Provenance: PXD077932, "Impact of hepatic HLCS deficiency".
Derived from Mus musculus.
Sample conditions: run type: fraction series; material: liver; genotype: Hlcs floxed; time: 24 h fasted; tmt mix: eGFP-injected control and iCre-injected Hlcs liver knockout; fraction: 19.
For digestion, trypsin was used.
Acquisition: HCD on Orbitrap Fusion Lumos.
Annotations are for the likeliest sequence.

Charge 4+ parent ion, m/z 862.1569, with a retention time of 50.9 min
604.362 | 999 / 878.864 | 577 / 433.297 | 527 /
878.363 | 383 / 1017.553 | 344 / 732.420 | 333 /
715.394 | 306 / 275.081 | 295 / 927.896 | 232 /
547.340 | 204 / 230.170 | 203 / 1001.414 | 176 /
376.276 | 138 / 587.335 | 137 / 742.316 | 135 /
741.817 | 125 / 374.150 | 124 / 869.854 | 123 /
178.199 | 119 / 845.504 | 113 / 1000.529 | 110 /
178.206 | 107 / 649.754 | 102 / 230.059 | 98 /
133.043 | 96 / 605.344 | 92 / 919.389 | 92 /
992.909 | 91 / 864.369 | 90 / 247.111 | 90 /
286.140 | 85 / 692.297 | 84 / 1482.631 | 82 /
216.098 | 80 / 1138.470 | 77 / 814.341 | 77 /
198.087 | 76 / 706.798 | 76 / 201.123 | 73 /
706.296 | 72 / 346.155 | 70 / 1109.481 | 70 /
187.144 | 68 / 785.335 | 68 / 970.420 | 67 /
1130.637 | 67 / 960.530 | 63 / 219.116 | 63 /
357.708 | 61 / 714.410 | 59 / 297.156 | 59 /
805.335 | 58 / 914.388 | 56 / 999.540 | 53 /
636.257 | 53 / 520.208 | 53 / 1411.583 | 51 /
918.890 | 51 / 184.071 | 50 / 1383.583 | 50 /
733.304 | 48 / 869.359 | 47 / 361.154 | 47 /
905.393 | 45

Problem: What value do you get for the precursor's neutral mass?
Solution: 3444.598 Da; that is (m/z − 1.00728) times 4.

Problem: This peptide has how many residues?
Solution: 30 residues long.

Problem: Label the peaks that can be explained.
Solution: 376.28 (y1 +K[TMT6plex]), 433.30 (y2 +G), 547.34 (y3 +N), 604.36 (y4 +G), 732.42 (y5 +Q), 845.50 (y6 +L), 960.53 (y7 +D), 1017.55 (y8 +G), 1130.64 (y9 +L), 275.08 (b2 +C[Carbamidomethyl]N), 374.15 (b3 +V), 1001.41 (b9), 1138.47 (b10 +H), 649.75 (b11++ +C[Carbamidomethyl]), 1411.58 (b12 +L), 706.30 (b12++), 1482.63 (b13 +A), 741.82 (b13++), 785.34 (b14++ +S), 878.36 (b16++ +GE), 927.90 (b17++ +V), 587.34 (y4-NH3), 715.39 (y5-NH3), 999.54 (y8-H2O), 1000.53 (y8-NH3), 733.30 (b13-NH3++), 805.34 (b15-NH3++), 869.36 (b16-H2O++), 869.85 (b16-NH3++), 918.89 (b17-H2O++), 919.39 (b17-NH3++), 992.91 (b18-NH3++), 133.04 (a1), 346.16 (a3), 1383.58 (a12), 198.09 (int NT-H2O), 216.10 (int NT), 219.12 (int VM[Oxidation]-CO), 247.11 (int VM[Oxidation]), 286.14 (int GEV), 361.15 (int M[Oxidation]VN), 230.17 (tag ion), 706.80 (b12++ 13C), 742.32 (b13++ 13C), 878.86 (b16++ 13C)

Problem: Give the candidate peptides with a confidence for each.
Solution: C[Carbamidomethyl]NVSNTHTSHC[Carbamidomethyl]LASGEVM[Oxidation]VNTLGDLQGNGK[TMT6plex], near certain, 99%

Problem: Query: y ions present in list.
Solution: y1, y2, y3, y4, y5, y6, y7, y8 and y9.

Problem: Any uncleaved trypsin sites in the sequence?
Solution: None present.

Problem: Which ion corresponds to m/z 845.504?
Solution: m/z 845.504 corresponds to y6, i.e. the last 6 residues (LQGNGK), charge 1+.

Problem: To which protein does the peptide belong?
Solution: Selenium-binding protein 2 (Selenbp2, Q63836), residues 131 to 160.